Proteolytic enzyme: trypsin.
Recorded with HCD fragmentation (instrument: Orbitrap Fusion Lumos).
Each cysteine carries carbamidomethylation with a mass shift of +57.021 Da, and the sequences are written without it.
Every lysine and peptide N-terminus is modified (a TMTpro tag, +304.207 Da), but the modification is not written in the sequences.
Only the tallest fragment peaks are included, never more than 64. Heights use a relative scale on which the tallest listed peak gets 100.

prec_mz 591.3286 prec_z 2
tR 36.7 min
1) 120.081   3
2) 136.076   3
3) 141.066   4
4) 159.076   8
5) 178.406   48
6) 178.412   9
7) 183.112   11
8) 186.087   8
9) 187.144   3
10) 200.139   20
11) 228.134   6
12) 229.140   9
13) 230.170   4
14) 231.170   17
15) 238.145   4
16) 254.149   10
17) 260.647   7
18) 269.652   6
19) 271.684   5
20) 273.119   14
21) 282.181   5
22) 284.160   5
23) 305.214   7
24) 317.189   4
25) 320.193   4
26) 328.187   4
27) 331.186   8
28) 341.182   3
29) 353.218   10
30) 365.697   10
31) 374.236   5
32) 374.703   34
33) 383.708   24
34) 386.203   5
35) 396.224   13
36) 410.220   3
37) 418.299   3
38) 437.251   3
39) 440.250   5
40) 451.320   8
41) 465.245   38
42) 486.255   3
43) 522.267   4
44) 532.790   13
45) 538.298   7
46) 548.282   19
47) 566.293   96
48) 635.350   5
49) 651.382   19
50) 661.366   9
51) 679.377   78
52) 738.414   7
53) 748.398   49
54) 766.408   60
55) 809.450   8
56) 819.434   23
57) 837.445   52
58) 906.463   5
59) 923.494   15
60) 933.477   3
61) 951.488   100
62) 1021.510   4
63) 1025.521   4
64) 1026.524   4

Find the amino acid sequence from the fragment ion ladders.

Precursor: m/z 591.3286; charge: 2+; neutral mass: 1180.643 Da.

The b series goes from the N-terminus, and its starting value is a proton (1.007):
b1 465.245: +464.238 = C(+57.02) with the terminal +304.21
b2 566.293: +101.048 = T
b3 679.377: +113.084 = L/I
b4 766.408: +87.031 = S
b5 837.445: +71.037 = A
b6 951.488: +114.043 = N
The whole peptide (MH+ - H2O) lies 212.15 above the last b ion, matching possibly L/I + V (order not shown)

These steps get as far as CTLSAN(212.15 Da), leaving the gaps open. L = Leu or Ile.

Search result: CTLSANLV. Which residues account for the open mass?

LV accounts for the 212.15 gap (calc. 212.152).
Its calculated mass is 1180.645 Da, and the precursor gives 1180.643.

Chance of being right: 0.99
Marked peaks: y2 at 231.170, b1 at 465.245, b2 at 566.293, b3 at 679.377, b4 at 766.408, b5 at 837.445, b6 at 951.488, y3-NH3 at 328.187, y5-NH3 at 486.255, b2-H2O at 548.282, b3-H2O at 661.366, b4-H2O at 748.398, b5-H2O at 819.434, b6-H2O at 933.477, a1 at 437.251, a2 at 538.298, a3 at 651.382, a4 at 738.414, a5 at 809.450, a6 at 923.494, internal SA-H2O at 141.066, internal SA at 159.076, internal AN at 186.087, internal NL-CO at 200.139, internal NL at 228.134, internal SAN at 273.119, internal LSAN at 386.203, whole tag at 305.214